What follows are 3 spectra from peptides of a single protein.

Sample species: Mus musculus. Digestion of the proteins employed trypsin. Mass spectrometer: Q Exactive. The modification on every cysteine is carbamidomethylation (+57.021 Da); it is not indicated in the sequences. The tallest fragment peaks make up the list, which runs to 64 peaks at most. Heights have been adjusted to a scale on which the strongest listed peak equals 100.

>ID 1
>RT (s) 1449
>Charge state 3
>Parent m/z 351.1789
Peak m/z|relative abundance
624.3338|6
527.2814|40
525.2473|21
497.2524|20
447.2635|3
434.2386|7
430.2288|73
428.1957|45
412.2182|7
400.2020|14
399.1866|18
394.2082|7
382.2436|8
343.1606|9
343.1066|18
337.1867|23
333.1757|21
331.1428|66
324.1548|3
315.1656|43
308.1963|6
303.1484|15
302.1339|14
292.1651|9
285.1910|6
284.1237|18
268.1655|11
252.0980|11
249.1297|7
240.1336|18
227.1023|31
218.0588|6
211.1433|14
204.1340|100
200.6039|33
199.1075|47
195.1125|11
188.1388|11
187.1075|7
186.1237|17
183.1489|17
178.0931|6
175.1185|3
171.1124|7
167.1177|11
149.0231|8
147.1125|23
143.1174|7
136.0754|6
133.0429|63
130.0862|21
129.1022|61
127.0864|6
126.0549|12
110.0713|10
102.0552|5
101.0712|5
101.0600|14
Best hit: LGCPPPPEGK
ID confidence: 0.99
Fragment assignments: 102.0552 -> Imm-E | 129.1022 -> y1-H2O | 130.0862 -> y1-NH3 | 133.0429 -> Imm-C(cam) | 143.1174 -> a2 | 147.1125 -> y1 | 167.1177 -> int. PP-CO | 171.1124 -> b2 | 186.1237 -> y2-H2O | 187.1075 -> y2-NH3 | 195.1125 -> int. PP | 199.1075 -> int. PE-CO | 204.1340 -> y2 | 218.0588 -> int. GC | 227.1023 -> int. PE | 284.1237 -> int. PEG | 292.1651 -> int. PPP | 303.1484 -> a3 | 315.1656 -> y3-H2O | 324.1548 -> int. PPE | 331.1428 -> b3 | 333.1757 -> y3 | 400.2020 -> a4 | 412.2182 -> y4-H2O | 428.1957 -> b4 | 430.2288 -> y4 | 497.2524 -> a5 | 525.2473 -> b5 | 527.2814 -> y5 | 624.3338 -> y6

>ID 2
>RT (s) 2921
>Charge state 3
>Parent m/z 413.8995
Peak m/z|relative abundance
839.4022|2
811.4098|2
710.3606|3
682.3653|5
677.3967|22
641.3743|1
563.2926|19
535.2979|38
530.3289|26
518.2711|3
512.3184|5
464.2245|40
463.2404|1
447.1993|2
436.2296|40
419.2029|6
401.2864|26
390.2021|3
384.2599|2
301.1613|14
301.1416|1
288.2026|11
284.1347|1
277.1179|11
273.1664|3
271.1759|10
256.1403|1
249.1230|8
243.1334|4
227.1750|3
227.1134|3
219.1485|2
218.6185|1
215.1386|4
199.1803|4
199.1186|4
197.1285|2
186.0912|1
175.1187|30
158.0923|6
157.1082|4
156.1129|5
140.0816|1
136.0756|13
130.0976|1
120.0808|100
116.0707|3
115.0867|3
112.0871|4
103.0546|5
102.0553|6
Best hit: RSGYVFELLR
ID confidence: 0.99
Fragment assignments: 102.0553 -> Imm-E | 112.0871 -> Imm-R-NH3 | 120.0808 -> Imm-F | 136.0756 -> Imm-Y | 157.1082 -> y1-H2O | 158.0923 -> y1-NH3 | 175.1187 -> y1 | 199.1803 -> int. LL-CO | 215.1386 -> int. EL-CO | 227.1134 -> b2-NH3 | 227.1750 -> int. LL | 243.1334 -> int. EL | 249.1230 -> int. FE-CO | 271.1759 -> y2-NH3 | 273.1664 -> a3 | 277.1179 -> int. FE | 284.1347 -> b3-NH3 | 288.2026 -> y2 | 301.1613 -> b3 | 384.2599 -> y3-NH3 | 390.2021 -> int. FEL | 401.2864 -> y3 | 436.2296 -> a4 | 447.1993 -> b4-NH3 | 464.2245 -> b4 | 512.3184 -> y4-H2O | 530.3289 -> y4 | 535.2979 -> a5 | 563.2926 -> b5 | 677.3967 -> y5 | 682.3653 -> a6 | 710.3606 -> b6 | 811.4098 -> a7 | 839.4022 -> b7

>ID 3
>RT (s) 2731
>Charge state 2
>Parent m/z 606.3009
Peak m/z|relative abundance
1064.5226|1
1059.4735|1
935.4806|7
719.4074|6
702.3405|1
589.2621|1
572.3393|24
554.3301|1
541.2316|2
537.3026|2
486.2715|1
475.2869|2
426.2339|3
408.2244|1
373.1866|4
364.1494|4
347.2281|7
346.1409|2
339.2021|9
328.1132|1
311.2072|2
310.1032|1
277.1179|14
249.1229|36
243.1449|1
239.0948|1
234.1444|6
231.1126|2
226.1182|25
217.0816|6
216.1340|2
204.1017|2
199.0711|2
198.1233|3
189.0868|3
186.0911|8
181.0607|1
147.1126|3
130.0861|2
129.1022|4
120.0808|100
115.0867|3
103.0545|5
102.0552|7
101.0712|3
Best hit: FESEFPQISK
ID confidence: 0.99
Fragment assignments: 101.0712 -> Imm-Q | 102.0552 -> Imm-E | 120.0808 -> Imm-F | 129.1022 -> y1-H2O | 130.0861 -> y1-NH3 | 147.1126 -> y1 | 189.0868 -> int. ES-CO | 198.1233 -> int. PQ-CO | 199.0711 -> int. ES-H2O | 216.1340 -> y2-H2O | 217.0816 -> int. ES | 226.1182 -> int. PQ | 234.1444 -> y2 | 249.1229 -> a2 | 277.1179 -> b2 | 339.2021 -> int. PQI | 346.1409 -> b3-H2O | 347.2281 -> y3 | 364.1494 -> b3 | 373.1866 -> int. FPQ | 426.2339 -> int. PQIS | 475.2869 -> y4 | 486.2715 -> int. FPQI | 554.3301 -> y5-H2O | 572.3393 -> y5 | 719.4074 -> y6 | 935.4806 -> y8 | 1064.5226 -> y9

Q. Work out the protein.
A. Histidine-rich glycoprotein (Hrg, Q9ESB3).

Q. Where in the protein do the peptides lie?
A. RSGYVFELLR (43-52), LGCPPPPEGK (286-295), FESEFPQISK (508-517).

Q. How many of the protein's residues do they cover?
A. They cover 30 of 525 residues (6%).